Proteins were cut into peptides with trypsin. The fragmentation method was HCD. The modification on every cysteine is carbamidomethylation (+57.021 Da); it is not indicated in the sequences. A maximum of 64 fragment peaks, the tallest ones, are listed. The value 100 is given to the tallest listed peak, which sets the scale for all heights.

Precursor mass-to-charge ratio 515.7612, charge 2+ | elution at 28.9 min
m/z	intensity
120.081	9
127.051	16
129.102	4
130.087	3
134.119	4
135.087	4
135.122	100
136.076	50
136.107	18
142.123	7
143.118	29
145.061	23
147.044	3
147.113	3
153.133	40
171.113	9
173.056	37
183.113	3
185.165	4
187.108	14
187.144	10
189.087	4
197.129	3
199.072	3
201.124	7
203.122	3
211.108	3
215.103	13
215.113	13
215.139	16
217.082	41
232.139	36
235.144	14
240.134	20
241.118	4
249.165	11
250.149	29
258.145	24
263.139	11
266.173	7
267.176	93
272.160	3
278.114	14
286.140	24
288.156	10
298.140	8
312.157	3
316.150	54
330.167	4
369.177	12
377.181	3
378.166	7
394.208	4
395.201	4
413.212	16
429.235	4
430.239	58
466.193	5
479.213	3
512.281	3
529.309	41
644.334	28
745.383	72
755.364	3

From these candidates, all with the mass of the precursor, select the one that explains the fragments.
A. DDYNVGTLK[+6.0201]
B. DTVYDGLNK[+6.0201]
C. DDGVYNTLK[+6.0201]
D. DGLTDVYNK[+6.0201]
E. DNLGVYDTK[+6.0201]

Option: D; peptide: DGLTDVYNK[+6.0201].

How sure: 0.99
Annotation:
y1: 153.13
y2: 267.18
y3: 430.24
y4: 529.31
y5: 644.33
y6: 745.38
b2: 173.06
b3: 286.14
y1-H2O: 135.12
y1-NH3: 136.11
y2-H2O: 249.17
y2-NH3: 250.15
y3-NH3: 413.21
y4-NH3: 512.28
b4-H2O: 369.18
a2: 145.06
a3: 258.15
int GL-CO: 143.12
int GL: 171.11
int DV-CO: 187.11
int LT-CO: 187.14
int TD-CO: 189.09
int LT-H2O: 197.13
int TD-H2O: 199.07
int DV: 215.10
int LT: 215.14
int TD: 217.08
int VY-CO: 235.14
int VY: 263.14
int GLT: 272.16
int YN: 278.11
int TDV-H2O: 298.14
int LTD-H2O: 312.16
int TDV: 316.15
int LTD: 330.17
int VYN: 377.18
int DVY: 378.17
int LTDV: 429.24
int TDVY: 479.21
Imm-Y: 136.08